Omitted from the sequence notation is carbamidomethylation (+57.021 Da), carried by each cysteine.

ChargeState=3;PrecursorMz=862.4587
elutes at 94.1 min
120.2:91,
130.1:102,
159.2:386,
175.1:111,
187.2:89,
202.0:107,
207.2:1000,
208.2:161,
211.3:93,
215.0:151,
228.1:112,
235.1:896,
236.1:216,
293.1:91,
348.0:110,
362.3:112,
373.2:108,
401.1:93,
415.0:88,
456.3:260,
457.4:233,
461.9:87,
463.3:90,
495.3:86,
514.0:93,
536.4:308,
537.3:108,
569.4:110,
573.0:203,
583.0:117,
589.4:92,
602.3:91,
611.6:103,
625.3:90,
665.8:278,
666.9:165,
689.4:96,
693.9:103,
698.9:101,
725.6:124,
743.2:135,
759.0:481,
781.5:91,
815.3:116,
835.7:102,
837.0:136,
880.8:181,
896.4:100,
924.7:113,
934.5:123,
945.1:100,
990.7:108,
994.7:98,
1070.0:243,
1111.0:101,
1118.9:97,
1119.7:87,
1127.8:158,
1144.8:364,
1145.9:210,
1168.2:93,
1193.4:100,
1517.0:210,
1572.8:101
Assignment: SFVNSYQMIWGQPIVHEIPLVK
Assignment confidence: near certain, 99%
Chemical formula: C122H185N29O31S
Mass error: +1.2 ppm
Backbone bonds with an ion: 10 of 21
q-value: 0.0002
Measured neutral mass: 2584.354 Da
Annotation:
| m/z | ion |
|---|---|
| 120.2 | imm F |
| 130.1 | y1-NH3 |
| 159.2 | imm W |
| 207.2 | a2 |
| 228.1 | y2-H2O |
| 235.1 | b2 |
| 456.3 | y4 |
| 569.4 | y5 |
| 573.0 | y10++ |
| 665.8 | y12++ |
| 815.3 | y14++ |
| 835.7 | y7 |
| 880.8 | y15++ |
| 934.5 | y8 |
| 1070.0 | y18++ |
| 1144.8 | y10 |
| 1145.9 | y10 13C |

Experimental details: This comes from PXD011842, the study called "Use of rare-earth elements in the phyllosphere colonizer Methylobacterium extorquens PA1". The sample analysed here came from Methylorubrum extorquens PA1. Experimental condition: strain: PA1; material: bacterial cells. Proteins were subjected to digestion with trypsin. Data were collected with HCD fragmentation on Orbitrap Fusion. Fragment m/z values are accurate only to about 0.5.